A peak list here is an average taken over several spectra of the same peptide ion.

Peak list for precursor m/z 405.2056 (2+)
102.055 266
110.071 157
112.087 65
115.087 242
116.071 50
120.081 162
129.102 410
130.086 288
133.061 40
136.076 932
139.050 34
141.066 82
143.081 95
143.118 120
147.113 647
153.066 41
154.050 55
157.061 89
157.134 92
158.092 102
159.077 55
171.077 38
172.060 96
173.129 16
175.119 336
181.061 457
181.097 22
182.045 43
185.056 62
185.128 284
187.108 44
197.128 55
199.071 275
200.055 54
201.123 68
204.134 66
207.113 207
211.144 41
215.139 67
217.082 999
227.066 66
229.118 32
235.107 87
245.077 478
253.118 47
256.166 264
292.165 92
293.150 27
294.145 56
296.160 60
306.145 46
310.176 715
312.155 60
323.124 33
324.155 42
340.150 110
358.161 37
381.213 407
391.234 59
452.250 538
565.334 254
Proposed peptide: EDLAAYK
Estimated probability: 70%
Competing matches: DELAAYK (25%)
More than one peptide fits the precursor and some of the fragments.
Assignments, taking the likeliest candidate:
102.055 a1
115.087 internal AA-28
129.102 y1-18
130.086 y1-17
136.076 Imm-Y
143.081 internal AA
147.113 y1
157.134 internal LA-28
185.128 internal LA
201.123 internal DL-28
207.113 internal AY-28
217.082 a2
227.066 b2-18
229.118 internal DL
235.107 internal AY
245.077 b2
256.166 internal LAA
292.165 y2-18
293.150 y2-17
306.145 internal AAY
310.176 y2
340.150 b3-18
358.161 b3
381.213 y3
452.250 y4
565.334 y5

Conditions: The analysed material came from Escherichia coli. Fragmentation | HCD.